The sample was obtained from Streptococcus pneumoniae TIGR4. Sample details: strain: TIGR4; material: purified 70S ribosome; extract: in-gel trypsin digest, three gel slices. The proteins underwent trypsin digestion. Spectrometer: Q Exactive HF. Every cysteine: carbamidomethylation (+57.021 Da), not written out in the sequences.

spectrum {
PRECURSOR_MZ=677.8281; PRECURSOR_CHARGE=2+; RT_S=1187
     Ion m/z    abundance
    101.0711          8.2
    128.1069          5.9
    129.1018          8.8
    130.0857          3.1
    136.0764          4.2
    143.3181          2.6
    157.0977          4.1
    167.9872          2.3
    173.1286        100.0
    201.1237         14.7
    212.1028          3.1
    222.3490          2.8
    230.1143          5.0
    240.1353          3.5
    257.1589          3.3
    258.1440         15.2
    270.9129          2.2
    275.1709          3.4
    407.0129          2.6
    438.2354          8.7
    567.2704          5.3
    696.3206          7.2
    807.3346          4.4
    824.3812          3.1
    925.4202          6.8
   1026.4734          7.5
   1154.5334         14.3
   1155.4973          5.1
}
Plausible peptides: {"TVGATTQEEYQK": 0.99}
Elemental formula: C57H91N15O23
Calculated monoisotopic mass: 1353.6412 Da
Mass error: +0.3 ppm
Bonds covered: 9 of 11
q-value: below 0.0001
Precursor neutral mass: 1353.642 Da
Marked peaks: 173.13 is a2+ | 258.14 is b3+ | 201.12 is b2+ | 1154.53 is y10+ | 129.10 is y1-H2O+ | 438.24 is y3+ | 101.07 is immonium Q | 1026.47 is y8+ | 696.32 is y5+ | 925.42 is y7+ | 567.27 is y4+ | 230.11 is internal TQ | 136.08 is immonium Y | 157.10 is internal VG | 240.14 is b3-H2O+ | 275.17 is y2+ | 257.16 is y2-H2O+ | 212.10 is internal TQ-H2O | 130.09 is y1-NH3+ | 824.38 is y6+